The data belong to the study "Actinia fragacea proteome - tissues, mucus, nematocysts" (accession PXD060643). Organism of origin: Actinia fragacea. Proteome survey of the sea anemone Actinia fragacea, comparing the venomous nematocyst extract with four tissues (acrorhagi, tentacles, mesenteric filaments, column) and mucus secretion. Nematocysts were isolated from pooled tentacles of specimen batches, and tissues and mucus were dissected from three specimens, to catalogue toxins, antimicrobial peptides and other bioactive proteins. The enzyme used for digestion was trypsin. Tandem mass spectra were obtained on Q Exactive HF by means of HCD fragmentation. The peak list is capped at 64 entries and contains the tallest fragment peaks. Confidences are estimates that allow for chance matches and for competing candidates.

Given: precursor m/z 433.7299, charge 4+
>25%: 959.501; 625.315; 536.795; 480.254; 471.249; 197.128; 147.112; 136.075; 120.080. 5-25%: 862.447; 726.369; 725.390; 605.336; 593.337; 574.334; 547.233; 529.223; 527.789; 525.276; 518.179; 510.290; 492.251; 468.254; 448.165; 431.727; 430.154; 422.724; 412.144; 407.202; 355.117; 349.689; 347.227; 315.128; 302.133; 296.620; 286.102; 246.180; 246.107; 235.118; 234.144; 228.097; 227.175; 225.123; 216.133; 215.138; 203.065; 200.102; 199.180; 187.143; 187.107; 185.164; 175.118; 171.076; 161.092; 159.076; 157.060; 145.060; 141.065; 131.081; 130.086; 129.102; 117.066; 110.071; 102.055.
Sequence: SGTSDVILPHTVPH(cam)SK [moderate]
Fragment assignments: y1 147.112 | y2 234.144 | y4 525.276 | y6 725.390 | y7 862.447 | y7^2+ 431.727 | y8 959.501 | y8^2+ 480.254 | y9^2+ 536.795 | y10^2+ 593.337 | b2 145.060 | b3 246.107 | b5 448.165 | b6 547.233 | y1-H2O 129.102 | y1-NH3 130.086 | y2-H2O 216.133 | y7-H2O^2+ 422.724 | y8-H2O^2+ 471.249 | y9-H2O^2+ 527.789 | b3-H2O 228.097 | b4-H2O 315.128 | b5-H2O 430.154 | b6-H2O 529.223 | a2 117.066 | internal-GT-CO 131.081 | internal-GT-H2O 141.065 | internal-GT 159.076 | internal-VP 197.128 | internal-IL-CO 199.180 | internal-SD 203.065 | internal-IL 227.175 | internal-PH 235.118 | internal-SDV 302.133 | internal-TVPH(cam) 492.251 | internal-PHTVPH(cam) 726.369 | immonium H 110.071